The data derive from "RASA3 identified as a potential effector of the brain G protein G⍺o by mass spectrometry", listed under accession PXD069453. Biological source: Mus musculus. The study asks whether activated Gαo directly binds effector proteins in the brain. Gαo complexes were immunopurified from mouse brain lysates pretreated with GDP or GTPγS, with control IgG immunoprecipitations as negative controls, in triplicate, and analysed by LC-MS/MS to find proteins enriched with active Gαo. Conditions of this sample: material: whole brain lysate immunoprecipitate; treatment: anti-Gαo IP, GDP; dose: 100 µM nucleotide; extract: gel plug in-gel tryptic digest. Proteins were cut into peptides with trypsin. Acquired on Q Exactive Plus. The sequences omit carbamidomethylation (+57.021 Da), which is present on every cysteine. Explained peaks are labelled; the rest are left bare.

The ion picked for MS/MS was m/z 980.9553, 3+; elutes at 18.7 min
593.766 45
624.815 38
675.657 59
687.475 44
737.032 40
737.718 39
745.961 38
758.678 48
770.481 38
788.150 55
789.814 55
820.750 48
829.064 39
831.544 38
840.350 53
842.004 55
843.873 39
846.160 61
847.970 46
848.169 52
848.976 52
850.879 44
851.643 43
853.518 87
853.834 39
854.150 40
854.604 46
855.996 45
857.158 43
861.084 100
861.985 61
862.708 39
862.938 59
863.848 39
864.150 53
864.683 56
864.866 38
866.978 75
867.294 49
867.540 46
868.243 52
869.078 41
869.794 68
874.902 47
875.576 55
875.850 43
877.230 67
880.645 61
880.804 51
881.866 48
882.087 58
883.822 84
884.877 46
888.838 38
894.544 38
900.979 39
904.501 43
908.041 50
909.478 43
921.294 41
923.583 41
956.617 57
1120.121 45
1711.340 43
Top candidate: unidentified
Precursor neutral mass: 2939.844 Da